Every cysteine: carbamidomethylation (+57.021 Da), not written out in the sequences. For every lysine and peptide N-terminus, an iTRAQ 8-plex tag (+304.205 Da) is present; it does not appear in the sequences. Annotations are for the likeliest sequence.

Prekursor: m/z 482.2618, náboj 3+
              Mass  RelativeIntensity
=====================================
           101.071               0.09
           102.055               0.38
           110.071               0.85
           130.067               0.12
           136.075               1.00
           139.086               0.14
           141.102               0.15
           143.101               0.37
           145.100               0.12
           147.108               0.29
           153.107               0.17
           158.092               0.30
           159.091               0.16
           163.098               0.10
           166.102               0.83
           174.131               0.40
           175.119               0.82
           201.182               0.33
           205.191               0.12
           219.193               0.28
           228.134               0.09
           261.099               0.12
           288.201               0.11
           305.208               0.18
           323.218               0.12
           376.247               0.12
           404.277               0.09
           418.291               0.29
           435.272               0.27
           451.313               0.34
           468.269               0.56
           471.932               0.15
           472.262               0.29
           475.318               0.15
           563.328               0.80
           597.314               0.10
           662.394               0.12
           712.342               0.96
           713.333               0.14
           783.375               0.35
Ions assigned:
* 101.071 = Imm-Q
* 102.055 = Imm-E
* 136.075 = Imm-Y
* 158.092 = y1-NH3
* 175.119 = y1
* 228.134 = int(VQ)
* 288.201 = y2
* 435.272 = y3
* 468.269 = b1
* 563.328 = y4
* 597.314 = b2
* 662.394 = y5
* 712.342 = b3
* 783.375 = b4
Possible peptides:
1. YEDAVQFIR [0.99]
Molecular formula: C59[13C]7H101N16[15N]O19; Mass error: -2.0 ppm; Share of listed intensity explained: 48%; Bonds covered: 8 of 8; Measured neutral mass: 1443.764 Da; Order not shown by the fragments: none

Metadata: Protease for the digest: trypsin. The instrument was Q Exactive.